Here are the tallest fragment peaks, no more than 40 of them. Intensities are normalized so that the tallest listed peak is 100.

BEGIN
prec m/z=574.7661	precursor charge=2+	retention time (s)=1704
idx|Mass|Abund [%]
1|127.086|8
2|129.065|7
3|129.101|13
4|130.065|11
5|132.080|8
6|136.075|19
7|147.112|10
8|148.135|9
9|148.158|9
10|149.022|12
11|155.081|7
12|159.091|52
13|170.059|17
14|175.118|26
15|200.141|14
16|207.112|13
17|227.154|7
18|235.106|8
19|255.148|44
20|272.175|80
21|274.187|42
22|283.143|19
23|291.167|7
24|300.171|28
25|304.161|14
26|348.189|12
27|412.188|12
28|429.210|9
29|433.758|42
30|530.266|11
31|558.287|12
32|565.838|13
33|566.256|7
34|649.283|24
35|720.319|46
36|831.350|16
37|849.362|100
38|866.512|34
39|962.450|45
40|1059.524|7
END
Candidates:
- WLEASEEER, probability 0.99
Chemical formula: C49H73N13O19; Precursor mass error: +2.7 ppm; Explained intensity: 51%; Bond coverage: 6 of 8; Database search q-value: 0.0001; Protein: Ribosome biogenesis protein BOP1 (BOP1, Q14137)
Peak assignments: 849.362: y7, 272.175: a2, 159.091: immonium W, 720.319: y6, 962.450: y8, 300.171: b2, 175.118: y1, 649.283: y5, 831.350: y7-H2O, 304.161: y2, 429.210: b3, 566.256: p-NH3++

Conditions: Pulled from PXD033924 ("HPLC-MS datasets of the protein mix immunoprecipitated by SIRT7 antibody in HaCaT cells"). In terms of species, the sample is from Homo sapiens. Sample conditions: strain: HaCaT; material: keratinocyte cell lysate; medium: DMEM with 10% fetal bovine serum. The protease here was trypsin. How were the spectra acquired? On Orbitrap Fusion, using HCD.